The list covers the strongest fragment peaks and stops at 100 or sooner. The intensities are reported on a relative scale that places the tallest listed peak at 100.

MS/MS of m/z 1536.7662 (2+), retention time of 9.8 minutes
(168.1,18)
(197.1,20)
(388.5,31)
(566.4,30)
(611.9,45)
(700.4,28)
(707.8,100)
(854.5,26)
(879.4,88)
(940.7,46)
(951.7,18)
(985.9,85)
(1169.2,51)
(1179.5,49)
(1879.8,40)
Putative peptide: TLPNAIC(cam)VGAGDKPMNEYRSVVYYQVK
Conf.: uncertain
Observed mass: 3071.518 Da
Fragment assignments:
y5	700.4
y8	985.9
y14-H2O^2	879.4
b2-H2O	197.1

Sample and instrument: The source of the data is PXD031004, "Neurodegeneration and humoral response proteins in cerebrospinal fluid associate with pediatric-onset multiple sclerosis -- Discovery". Organism: Homo sapiens. Experimental condition: material: cerebrospinal fluid; time: first demyelinating attack. The proteins underwent trypsin digestion. These spectra were measured on Orbitrap Fusion. Expect fragment mass errors of up to 0.5 m/z.